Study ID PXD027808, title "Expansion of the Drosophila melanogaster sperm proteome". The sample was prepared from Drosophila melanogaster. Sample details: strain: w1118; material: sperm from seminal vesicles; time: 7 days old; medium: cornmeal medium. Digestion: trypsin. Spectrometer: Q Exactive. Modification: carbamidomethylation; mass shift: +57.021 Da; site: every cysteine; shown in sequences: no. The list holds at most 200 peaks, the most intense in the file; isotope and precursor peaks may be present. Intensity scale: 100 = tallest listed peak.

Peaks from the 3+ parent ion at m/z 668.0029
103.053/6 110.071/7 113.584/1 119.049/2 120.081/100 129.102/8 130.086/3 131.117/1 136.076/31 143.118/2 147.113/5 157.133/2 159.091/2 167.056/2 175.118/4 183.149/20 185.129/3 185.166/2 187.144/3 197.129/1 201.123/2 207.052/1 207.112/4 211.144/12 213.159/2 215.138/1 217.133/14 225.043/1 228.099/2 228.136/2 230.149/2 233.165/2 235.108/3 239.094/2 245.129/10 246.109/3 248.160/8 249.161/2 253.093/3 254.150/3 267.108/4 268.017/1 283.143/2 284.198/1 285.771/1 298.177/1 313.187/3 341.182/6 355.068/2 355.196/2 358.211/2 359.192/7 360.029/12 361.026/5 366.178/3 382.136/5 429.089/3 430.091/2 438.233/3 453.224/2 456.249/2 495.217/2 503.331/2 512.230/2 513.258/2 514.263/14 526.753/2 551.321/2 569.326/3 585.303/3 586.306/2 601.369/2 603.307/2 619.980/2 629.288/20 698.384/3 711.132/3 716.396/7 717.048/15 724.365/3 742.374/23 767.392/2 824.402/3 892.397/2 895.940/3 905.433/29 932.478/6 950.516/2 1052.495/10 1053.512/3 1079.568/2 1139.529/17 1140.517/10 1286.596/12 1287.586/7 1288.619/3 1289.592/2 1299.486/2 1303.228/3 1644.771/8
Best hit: FPLSGTIFSFYIDHETK
Chance of being right: 0.99
PTMs: none
Intensity explained: 74%
Cleavages seen: 12 of 16
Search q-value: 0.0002
Source protein: Male fertility factor kl5 (kl-5, Q5LJN5)
Residues: 2482-2498
Species: Drosophila melanogaster
Neutral mass: 2000.987 Da
Stretches of unproven order: F1-P2, S4-T6, H14-E15
Fragment ions: 110.071 (H immonium) | 120.081 (F immonium) | 129.102 (y1-H2O) | 130.086 (y1-NH3) | 136.076 (Y immonium) | 147.113 (y1) | 183.149 (int. PL-CO) | 187.144 (int. TI-CO) | 197.129 (int. TI-H2O) | 201.123 (int. LS) | 207.112 (int. FS-CO) | 211.144 (int. PL) | 215.138 (int. TI) | 217.133 (a2) | 228.099 (int. SGT-H2O) | 230.149 (y2-H2O) | 235.108 (int. FS) | 245.129 (b2) | 246.109 (int. SGT) | 248.160 (y2) | 249.161 (y2+i) | 253.093 (int. DH) | 267.108 (int. HE) | 298.177 (int. PLS) | 355.196 (int. PLSG) | 358.211 (b3) | 359.192 (y3-H2O) | 366.178 (int. IDH) | 382.136 (int. DHE) | 453.224 (y7(2+)) | 495.217 (int. IDHE) | 514.263 (y4) | 526.753 (y8(2+)) | 569.326 (int. PLSGTI) | 585.303 (b6-H2O) | 603.307 (b6) | 629.288 (y5) | 698.384 (b7-H2O) | 716.396 (b7) | 724.365 (y6-H2O) | 742.374 (y6) | 905.433 (y7) | 932.478 (b9-H2O) | 950.516 (b9) | 1052.495 (y8) | 1079.568 (b10-H2O) | 1139.529 (y9) | 1286.596 (y10) | 1644.771 (y14)